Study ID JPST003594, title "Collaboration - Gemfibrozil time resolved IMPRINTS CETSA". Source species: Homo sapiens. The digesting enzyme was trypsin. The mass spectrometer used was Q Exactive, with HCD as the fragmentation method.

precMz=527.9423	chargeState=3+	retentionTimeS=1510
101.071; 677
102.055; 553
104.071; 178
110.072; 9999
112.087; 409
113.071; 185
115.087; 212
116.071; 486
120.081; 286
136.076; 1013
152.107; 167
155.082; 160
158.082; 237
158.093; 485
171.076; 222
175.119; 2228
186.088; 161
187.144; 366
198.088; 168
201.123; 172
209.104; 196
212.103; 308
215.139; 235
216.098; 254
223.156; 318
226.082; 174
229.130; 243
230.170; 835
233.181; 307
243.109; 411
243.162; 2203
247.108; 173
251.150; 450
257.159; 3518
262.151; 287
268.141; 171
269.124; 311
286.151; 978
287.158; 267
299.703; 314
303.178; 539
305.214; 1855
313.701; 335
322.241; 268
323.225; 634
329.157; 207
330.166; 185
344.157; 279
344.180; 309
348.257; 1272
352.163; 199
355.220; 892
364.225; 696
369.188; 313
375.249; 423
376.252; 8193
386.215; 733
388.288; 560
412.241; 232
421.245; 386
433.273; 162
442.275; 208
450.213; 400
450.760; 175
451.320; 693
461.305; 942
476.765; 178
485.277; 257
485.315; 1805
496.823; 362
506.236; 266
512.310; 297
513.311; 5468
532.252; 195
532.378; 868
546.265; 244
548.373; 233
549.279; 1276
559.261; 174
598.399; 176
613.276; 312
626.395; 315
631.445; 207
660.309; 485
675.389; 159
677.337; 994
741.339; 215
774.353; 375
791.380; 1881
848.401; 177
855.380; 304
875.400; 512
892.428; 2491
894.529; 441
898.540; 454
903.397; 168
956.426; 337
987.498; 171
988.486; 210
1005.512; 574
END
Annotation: imm Q at 101.071, imm H at 110.072, imm R-NH3 at 112.087, imm Y at 136.076, y1-NH3 at 158.093, y1 at 175.119, internal-LT-CO at 187.144, internal-TN-H2O at 198.088, internal-LT at 215.139, internal-TN at 216.098, internal-HL-CO at 223.156, internal-NQ at 243.109, internal-HL at 251.150, b2^2 at 257.159, y2-NH3 at 286.151, y2 at 303.178, whole tag at 305.214, b3^2 at 313.701, internal-TNQ at 344.157, a1 at 348.257, b4-H2O^2 at 355.220, b4^2 at 364.225, b1 at 376.252, y3-CH4SO at 386.215, b5-H2O^2 at 412.241, b5^2 at 421.245, y3 at 450.213, b6-NH3^2 at 476.765, b6^2 at 485.277, a2 at 485.315, b2 at 513.311, y4-CH4SO at 549.279, a3 at 598.399, y4 at 613.276, b3 at 626.395, y5-CH4SO at 677.337, y5 at 741.339, y6-CH4SO at 791.380, y6 at 855.380, y7-CH4SO at 892.428, y7 at 956.426, y8-CH4SO at 1005.512
Top candidate: (tmtpro)-AHLTNQYM(ox)QR - 0.99
Monoisotopic mass: 1580.8054 Da | Bond coverage: 9 of 9 | Residues whose order the peaks leave open: none